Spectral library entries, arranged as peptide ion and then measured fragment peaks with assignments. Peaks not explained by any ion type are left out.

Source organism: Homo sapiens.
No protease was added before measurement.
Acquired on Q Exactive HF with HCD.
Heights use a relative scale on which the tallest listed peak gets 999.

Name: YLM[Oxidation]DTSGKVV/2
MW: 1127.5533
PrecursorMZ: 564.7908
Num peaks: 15
84.082 501 imm. K-17
86.098 599 imm. L/I
118.088 159 y1
136.077 999 imm. Y
217.157 159 y2
249.162 780 a2
273.158 77 int. SGK
277.157 213 b2
364.121 58 int. M[Oxidation]DT
372.227 56 int. SGKV
424.194 56 b3
590.354 56 y6
705.383 69 y7
788.423 74 y8-64
852.421 179 y8
Probability correct: 99%

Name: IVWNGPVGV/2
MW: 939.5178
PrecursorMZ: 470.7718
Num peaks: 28
70.067 439 imm. P
72.082 701 imm. V
86.098 457 imm. L/I
118.088 503 y1
127.088 28 int. GP-28
155.083 51 int. GP
157.099 156 y2-18
159.093 229 imm. W
169.135 135 int. PV-28
175.109 999 y2
185.167 265 a2
197.130 57 int. PV
213.162 132 b2
254.152 72 int. GPV
269.127 35 int. NGP
274.180 30 y3
286.158 34 int. VW
301.132 62 int. WN
358.155 78 int. WNG
368.196 39 int. NGPV
371.232 50 y4
399.243 25 b3
428.255 45 y5
457.225 32 int. VWNG
553.283 61 b5-17
554.279 29 b5-17 isotope
570.309 142 b5
650.337 28 b6-17
Probability correct: 99%

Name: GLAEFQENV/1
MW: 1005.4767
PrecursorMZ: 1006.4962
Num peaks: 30
72.082 224 imm. V
86.098 354 imm. L/I
101.072 387 imm. Q
120.082 640 imm. F
143.119 176 a2
171.115 570 b2
232.132 370 y2
242.152 999 b3
343.165 246 y3-18
343.201 344 a4
348.159 579 int. AEF
353.185 493 b4-18
361.175 279 y3
371.196 985 b4
372.155 237 int. QEN
387.170 645 int. EFQ-18
405.181 998 int. EFQ
471.225 669 y4-18
472.208 222 y4-17
476.217 199 int. AEFQ
489.236 364 y4
490.271 472 a5
500.257 196 b5-18
518.266 505 b5
519.226 160 int. FQEN
619.277 207 y5-17
628.314 137 b6-18
636.305 210 y5
646.327 273 b6
775.368 263 b7
Probability correct: 99%